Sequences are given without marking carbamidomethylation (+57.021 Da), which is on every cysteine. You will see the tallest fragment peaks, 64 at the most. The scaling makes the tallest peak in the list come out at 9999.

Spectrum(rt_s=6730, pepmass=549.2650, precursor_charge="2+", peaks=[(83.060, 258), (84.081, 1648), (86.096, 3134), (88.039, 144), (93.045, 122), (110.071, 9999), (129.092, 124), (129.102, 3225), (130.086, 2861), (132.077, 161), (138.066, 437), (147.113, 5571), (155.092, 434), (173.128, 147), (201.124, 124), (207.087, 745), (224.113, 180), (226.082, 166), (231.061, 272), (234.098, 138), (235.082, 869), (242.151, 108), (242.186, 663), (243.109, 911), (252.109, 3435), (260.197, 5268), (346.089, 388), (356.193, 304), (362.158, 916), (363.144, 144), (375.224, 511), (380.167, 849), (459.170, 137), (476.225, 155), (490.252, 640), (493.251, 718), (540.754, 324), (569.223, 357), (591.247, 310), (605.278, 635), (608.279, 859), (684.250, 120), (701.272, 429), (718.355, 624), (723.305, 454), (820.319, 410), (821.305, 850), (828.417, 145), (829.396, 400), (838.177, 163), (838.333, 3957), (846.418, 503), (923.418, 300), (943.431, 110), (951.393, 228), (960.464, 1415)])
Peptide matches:
  HNQLDDDIK [0.99]
Theoretical neutral mass: 1096.5149 Da
Error: +0.5 ppm
Matched intensity: 93%
Bond coverage: 8 of 8
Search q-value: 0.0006
Precursor neutral mass: 1096.515 Da
Order not shown by the fragments: none
Ions assigned:
m/z 110.071: imm H
m/z 147.113: y1
m/z 260.197: y2
m/z 838.333: b7
m/z 252.109: b2
m/z 129.102: y1-H2O
m/z 86.096: imm L/I
m/z 130.086: y1-NH3
m/z 84.081: imm K-NH3
m/z 960.464: y8
m/z 362.158: b6 2+
m/z 243.109: NQ internal
m/z 235.082: b2-NH3
m/z 608.279: b5
m/z 821.305: b7-NH3
m/z 380.167: b3
m/z 493.251: b4
m/z 242.186: y2-H2O
m/z 490.252: y4
m/z 605.278: y5
m/z 718.355: y6
m/z 375.224: y3
m/z 846.418: y7
m/z 723.305: b6
m/z 820.319: b7-H2O
m/z 829.396: y7-NH3
m/z 346.089: DDD internal
m/z 540.754: precursor-NH3 2+
m/z 591.247: b5-NH3
m/z 356.193: NQL internal
m/z 231.061: DD internal
m/z 224.113: a2
m/z 476.225: b4-NH3
m/z 828.417: y7-H2O
m/z 88.039: imm D
m/z 363.144: b3-NH3
m/z 234.098: b2-H2O
m/z 459.170: LDDD internal
m/z 943.431: y8-NH3
m/z 242.151: QL internal

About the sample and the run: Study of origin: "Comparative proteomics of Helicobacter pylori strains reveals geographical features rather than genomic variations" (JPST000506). The sample: organism: Helicobacter pylori. Enzyme: trypsin.